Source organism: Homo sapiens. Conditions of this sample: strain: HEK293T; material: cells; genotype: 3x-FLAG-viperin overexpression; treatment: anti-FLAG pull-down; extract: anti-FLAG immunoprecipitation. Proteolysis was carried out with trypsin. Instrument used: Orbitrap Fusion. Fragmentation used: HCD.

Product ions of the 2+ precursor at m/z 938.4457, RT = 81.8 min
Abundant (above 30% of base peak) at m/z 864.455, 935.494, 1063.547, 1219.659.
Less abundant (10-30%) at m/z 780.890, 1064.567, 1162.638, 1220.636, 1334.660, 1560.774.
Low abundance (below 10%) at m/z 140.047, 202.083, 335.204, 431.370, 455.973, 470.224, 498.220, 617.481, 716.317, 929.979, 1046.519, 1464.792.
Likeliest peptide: SNNPEDGVQAPSSTAVFR
Reliability: 0.90
Modifications: none | Formula: C78H122N24O30 | Precursor mass error: +0.5 ppm | Intensity explained: 77% | Bonds covered: 8 of 17 | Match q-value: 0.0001 | Protein: Tetratricopeptide repeat protein 28 (TTC28, Q96AY4) | Protein's organism: Homo sapiens | Measured neutral mass: 1874.877 Da | Residues whose order the peaks leave open: S1-N2, P4-E5, P11-R18
Peaks accounted for: y8 = 864.455, y9 +A = 935.494, y10 +Q = 1063.547, y11 +V = 1162.638, y12 +G = 1219.659, y13 +D = 1334.660, y15 +PE = 1560.774, y15(2+) = 780.890, b2 +SN = 202.083, y10-NH3 = 1046.519, int. PEDGV = 498.220